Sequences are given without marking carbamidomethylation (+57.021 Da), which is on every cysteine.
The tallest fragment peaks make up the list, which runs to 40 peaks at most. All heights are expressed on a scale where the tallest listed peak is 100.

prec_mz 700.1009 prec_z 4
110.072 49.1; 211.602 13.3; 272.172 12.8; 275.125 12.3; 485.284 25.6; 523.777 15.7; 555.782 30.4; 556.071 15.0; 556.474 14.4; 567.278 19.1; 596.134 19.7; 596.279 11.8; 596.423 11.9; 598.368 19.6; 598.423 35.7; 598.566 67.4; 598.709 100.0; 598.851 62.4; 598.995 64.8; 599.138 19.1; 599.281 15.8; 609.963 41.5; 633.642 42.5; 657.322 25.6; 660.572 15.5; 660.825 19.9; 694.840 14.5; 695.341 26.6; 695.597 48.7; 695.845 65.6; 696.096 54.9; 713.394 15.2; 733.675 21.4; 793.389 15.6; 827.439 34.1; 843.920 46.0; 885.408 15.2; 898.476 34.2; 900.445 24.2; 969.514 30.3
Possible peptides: {"PSGQTEREPKPGPSHNQAANDIVNPR at M+1": "probable"}
Formula: C116H186N40O41; Taxon: Homo sapiens; Order not shown by the fragments: S2-E8, P9-K10, P11-H15, V23-N24, P25-R26
Fragment matches:
110.072 → imm H
272.172 → y2+
485.284 → y4+
555.782 → b10++
567.278 → b16+++
598.368 → y5+
609.963 → b17+++
633.642 → b18+++
657.322 → b19+++
695.341 → b20+++
695.597 → precursor-NH3++++
695.845 → precursor-NH3++++ isotope
696.096 → precursor-NH3++++ 2nd isotope
713.394 → y6+
733.675 → b21+++
793.389 → b15++
827.439 → y7+
843.920 → y16++
885.408 → b8+
898.476 → y8+
900.445 → y25+++
969.514 → y9+

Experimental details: Species: Homo sapiens. Recorded for this sample: strain: U2OS; material: cells; method: Q Exactive HF; fraction: F4. Protease for the digest: trypsin. Fragment ions were generated by HCD.